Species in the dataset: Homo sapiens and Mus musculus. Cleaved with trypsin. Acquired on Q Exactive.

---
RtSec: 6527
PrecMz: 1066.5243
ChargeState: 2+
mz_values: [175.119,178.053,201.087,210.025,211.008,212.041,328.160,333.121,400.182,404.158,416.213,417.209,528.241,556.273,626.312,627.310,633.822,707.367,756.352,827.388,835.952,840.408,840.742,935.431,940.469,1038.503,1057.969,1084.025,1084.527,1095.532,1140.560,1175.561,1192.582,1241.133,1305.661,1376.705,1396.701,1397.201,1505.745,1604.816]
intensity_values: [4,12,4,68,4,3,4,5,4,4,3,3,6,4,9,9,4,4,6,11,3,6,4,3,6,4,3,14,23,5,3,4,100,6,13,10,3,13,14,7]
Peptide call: AEAQQVEALPGPSLDQWHR - probable, 90%
Modifications: none
Chemical formula: C93H142N28O30
Theoretical neutral mass: 2131.0447 Da
Mass error: -5.0 ppm
Explained intensity: 53%
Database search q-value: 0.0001
Observed mass: 2131.034 Da
Ion assignments:
- 175.12: y1
- 626.31: y4
- 1038.50: y8
- 1095.53: y9
- 1192.58: y10
- 1305.66: y11
- 1376.71: y12
- 1505.75: y13
- 1604.82: y14
- 201.09: b2
- 400.18: b4
- 528.24: b5
- 627.31: b6
- 756.35: b7
- 827.39: b8
- 940.47: b9
- 1175.56: y10-17
- 328.16: int(AQQ)